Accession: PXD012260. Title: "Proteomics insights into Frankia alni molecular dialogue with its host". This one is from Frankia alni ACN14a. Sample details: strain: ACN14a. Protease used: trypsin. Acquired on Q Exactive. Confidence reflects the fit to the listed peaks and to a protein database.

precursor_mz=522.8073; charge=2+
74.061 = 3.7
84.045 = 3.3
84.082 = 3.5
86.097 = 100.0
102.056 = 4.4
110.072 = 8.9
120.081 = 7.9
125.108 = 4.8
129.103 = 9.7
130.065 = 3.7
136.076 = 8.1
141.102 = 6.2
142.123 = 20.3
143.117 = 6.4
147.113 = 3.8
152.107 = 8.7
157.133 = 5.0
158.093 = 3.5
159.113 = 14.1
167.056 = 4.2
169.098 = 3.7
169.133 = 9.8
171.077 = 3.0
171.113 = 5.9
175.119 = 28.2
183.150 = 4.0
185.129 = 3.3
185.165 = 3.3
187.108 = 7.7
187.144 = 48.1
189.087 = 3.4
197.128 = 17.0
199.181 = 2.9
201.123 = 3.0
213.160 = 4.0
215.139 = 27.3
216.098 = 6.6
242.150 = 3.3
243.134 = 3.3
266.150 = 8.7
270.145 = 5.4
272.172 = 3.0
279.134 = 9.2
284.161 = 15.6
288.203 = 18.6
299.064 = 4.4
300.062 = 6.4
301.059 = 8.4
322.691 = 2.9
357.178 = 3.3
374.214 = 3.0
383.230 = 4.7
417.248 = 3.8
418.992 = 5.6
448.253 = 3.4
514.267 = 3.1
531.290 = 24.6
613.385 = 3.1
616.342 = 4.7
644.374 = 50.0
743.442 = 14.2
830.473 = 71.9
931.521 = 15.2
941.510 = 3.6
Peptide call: LTSVLNEIR (confident, 99%)
Calculated mass: 1043.5975 Da; Backbone bonds with an ion: 8 of 8; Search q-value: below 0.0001; From protein: Chaperone protein ClpB (clpB, Q0RBC0); Protein's organism: Frankia alni; Precursor neutral mass: 1043.600 Da; Order taken from the database: none
Identified fragments:
74.061 = 3.7 (imm T)
84.045 = 3.3 (imm E-H2O)
84.082 = 3.5 (none)
86.097 = 100.0 (imm L/I)
102.056 = 4.4 (imm E)
110.072 = 8.9 (none)
120.081 = 7.9 (none)
125.108 = 4.8 (none)
129.103 = 9.7 (none)
130.065 = 3.7 (none)
136.076 = 8.1 (none)
141.102 = 6.2 (none)
142.123 = 20.3 (none)
143.117 = 6.4 (none)
147.113 = 3.8 (none)
152.107 = 8.7 (none)
157.133 = 5.0 (none)
158.093 = 3.5 (y1-NH3+)
159.113 = 14.1 (internal SV-CO)
167.056 = 4.2 (none)
169.098 = 3.7 (internal SV-H2O)
169.133 = 9.8 (none)
171.077 = 3.0 (internal TS-H2O)
171.113 = 5.9 (none)
175.119 = 28.2 (y1+)
183.150 = 4.0 (none)
185.129 = 3.3 (none)
185.165 = 3.3 (internal VL-CO)
187.108 = 7.7 (internal SV)
187.144 = 48.1 (a2+)
189.087 = 3.4 (internal TS)
197.128 = 17.0 (b2-H2O+)
199.181 = 2.9 (none)
201.123 = 3.0 (none)
213.160 = 4.0 (internal VL)
215.139 = 27.3 (b2+)
216.098 = 6.6 (none)
242.150 = 3.3 (none)
243.134 = 3.3 (internal EI)
266.150 = 8.7 (y4++)
270.145 = 5.4 (none)
272.172 = 3.0 (none)
279.134 = 9.2 (none)
284.161 = 15.6 (b3-H2O+)
288.203 = 18.6 (y2+)
299.064 = 4.4 (none)
300.062 = 6.4 (none)
301.059 = 8.4 (none)
322.691 = 2.9 (y5++)
357.178 = 3.3 (internal LNE)
374.214 = 3.0 (none)
383.230 = 4.7 (b4-H2O+)
417.248 = 3.8 (y3+)
418.992 = 5.6 (none)
448.253 = 3.4 (none)
514.267 = 3.1 (y4-NH3+)
531.290 = 24.6 (y4+)
613.385 = 3.1 (none)
616.342 = 4.7 (none)
644.374 = 50.0 (y5+)
743.442 = 14.2 (y6+)
830.473 = 71.9 (y7+)
931.521 = 15.2 (y8+)
941.510 = 3.6 (none)